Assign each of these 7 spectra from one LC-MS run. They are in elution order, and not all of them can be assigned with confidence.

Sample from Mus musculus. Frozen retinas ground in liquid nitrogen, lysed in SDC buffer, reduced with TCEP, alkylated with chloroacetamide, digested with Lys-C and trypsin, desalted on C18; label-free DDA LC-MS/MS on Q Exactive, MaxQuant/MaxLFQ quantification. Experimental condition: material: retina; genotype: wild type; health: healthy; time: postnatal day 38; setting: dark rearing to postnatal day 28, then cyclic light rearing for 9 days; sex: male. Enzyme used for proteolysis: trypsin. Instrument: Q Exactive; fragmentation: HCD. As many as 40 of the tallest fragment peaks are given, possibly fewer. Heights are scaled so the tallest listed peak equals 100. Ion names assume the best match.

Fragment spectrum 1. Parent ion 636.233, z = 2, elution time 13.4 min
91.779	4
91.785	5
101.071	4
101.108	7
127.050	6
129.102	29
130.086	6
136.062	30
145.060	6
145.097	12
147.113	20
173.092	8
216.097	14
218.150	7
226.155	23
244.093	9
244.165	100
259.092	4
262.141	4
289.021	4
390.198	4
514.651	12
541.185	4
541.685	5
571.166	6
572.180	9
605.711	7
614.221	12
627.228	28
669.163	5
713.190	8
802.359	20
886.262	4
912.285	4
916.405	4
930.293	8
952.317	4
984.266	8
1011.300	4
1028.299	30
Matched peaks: K immonium 101.108, y1-H2O 129.102, y1-NH3 130.086, a2 145.097, y1 147.113, b2 173.092, y2-H2O 226.155, y2 244.165, y9-H2O²⁺ 541.185, y9-H2O²⁺ iso1 541.685, precursor-H2O²⁺ 627.228, b6 713.190, y8-H2O 952.317, b9 1028.299
Suggested sequence: TAEEEDEADPK, carrying a calcium ion in place of two protons (+37.947 Da) at an undetermined site
Match probability: 0.40
Measured neutral mass: 1270.451 Da

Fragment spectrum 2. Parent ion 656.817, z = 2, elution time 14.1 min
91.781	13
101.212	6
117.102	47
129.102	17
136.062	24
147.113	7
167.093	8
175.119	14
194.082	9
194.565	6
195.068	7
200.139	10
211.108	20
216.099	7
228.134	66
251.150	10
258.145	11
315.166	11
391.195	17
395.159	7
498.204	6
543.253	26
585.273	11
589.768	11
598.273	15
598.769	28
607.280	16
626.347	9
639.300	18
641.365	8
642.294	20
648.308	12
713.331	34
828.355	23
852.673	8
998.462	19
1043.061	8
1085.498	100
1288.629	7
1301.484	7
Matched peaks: y1 175.119, a2 200.139, b2-NH3 211.108, internal-QS 216.099, b2 228.134, internal-SGL 258.145, b3 315.166, y3 391.195, y10²⁺ 543.253, y4 585.273, y11-H2O²⁺ 598.273, y11-NH3²⁺ 598.769, y11²⁺ 607.280, y5 642.294, precursor-NH3²⁺ 648.308, y6 713.331, y7 828.355, y9 998.462, y10 1085.498
Suggested sequence: VQSGLDAGH[Carbamidomethyl]SER
Match probability: 0.75
Measured neutral mass: 1311.619 Da

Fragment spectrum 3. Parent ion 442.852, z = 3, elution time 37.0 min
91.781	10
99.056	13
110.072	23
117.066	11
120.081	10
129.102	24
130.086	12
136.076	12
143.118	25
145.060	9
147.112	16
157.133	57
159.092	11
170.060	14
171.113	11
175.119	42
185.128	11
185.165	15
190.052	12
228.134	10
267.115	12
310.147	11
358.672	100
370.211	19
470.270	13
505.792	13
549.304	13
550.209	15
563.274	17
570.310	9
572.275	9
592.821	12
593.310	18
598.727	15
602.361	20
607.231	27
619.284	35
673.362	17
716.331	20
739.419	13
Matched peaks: no assignments
Suggested sequence: no peptide assigned
Measured neutral mass: 1325.534 Da

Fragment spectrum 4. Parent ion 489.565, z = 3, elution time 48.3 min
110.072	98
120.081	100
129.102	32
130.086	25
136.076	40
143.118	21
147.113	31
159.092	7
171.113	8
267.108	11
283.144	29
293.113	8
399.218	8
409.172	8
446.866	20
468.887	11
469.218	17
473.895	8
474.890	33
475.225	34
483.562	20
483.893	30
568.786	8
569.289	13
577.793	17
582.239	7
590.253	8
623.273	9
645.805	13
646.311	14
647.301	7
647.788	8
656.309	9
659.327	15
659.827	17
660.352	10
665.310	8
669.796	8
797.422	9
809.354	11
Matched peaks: H immonium 110.072, y1-H2O 129.102, y1-NH3 130.086, y1 147.113, b2 267.108, precursor-H2O³⁺ 483.562, precursor-NH3³⁺ 483.893, y12-H2O²⁺ 656.309, y12²⁺ 665.310
Suggested sequence: HEDTNLASSTIIK with a calcium ion in place of two protons (+37.947 Da) (unlocalised)
Match probability: 0.25
Measured neutral mass: 1465.673 Da

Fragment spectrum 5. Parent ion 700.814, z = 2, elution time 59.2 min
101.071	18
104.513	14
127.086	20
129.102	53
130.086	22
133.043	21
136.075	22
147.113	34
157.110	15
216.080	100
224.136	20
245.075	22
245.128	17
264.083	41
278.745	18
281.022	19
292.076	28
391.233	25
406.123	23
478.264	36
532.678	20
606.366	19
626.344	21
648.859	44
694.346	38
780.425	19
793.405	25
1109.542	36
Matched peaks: y1-H2O 129.102, y1-NH3 130.086, a1 133.043, y1 147.113, internal-PF 245.128, a2 264.083, b2 292.076, y3 391.233, b3 406.123, y4 478.264, y6 694.346, y7 793.405, y10 1109.542
Suggested sequence: C[Carbamidomethyl]MNTTVSESPFK
Match probability: 0.99
Mods: carbamidomethylation on C1
Backbone bonds with an ion: 7 of 11
Protein: Inorganic pyrophosphatase (Ppa1, Q9D819)
Measured neutral mass: 1399.613 Da
Termini: one end was not made by the enzyme

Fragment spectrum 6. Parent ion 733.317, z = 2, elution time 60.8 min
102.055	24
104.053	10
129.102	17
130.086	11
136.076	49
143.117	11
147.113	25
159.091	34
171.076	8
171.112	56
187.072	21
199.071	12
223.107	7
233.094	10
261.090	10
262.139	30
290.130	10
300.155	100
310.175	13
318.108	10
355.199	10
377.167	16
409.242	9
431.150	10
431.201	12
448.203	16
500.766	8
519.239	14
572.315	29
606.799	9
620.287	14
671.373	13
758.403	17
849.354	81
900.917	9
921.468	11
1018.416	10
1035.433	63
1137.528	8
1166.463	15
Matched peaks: E immonium 102.055, M immonium 104.053, y1-H2O 129.102, y1-NH3 130.086, a2 143.117, y1 147.113, W immonium 159.091, b2 171.112, internal-GE 187.072, internal-EM-CO 233.094, internal-EM 261.090, y2 262.139, b3 300.155, y3 377.167, y4 448.203, y5 519.239, y6 620.287, y8 849.354, b9 1018.416, y9 1035.433, y10 1166.463
Suggested sequence: LGEMWNN[Deamidated]TAADDK
Match probability: 0.55
Also possible: LGEMWN[Deamidated]NTAADDK - 0.40
Too few site-determining ions to place the modification firmly.
Measured neutral mass: 1464.619 Da

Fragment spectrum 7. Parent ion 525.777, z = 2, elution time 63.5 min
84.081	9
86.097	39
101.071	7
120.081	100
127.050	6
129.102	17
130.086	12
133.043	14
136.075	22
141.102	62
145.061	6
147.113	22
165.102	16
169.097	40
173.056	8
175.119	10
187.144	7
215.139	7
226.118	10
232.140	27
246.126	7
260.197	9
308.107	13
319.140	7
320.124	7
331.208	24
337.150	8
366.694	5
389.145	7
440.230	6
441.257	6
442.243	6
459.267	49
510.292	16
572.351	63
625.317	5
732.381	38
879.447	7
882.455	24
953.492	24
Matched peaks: K-NH3 immonium 84.081, L/I immonium 86.097, y1-H2O 129.102, y1-NH3 130.086, Y immonium 136.075, a2 141.102, y1 147.113, b2 169.097, b3 226.118, y2 260.197, y4 510.292, y5 625.317, y8 882.455, y9 953.492
Suggested sequence: PAGSIDSYLK
Match probability: 0.99
Mods: none
Backbone bonds with an ion: 7 of 9
Measured neutral mass: 1049.539 Da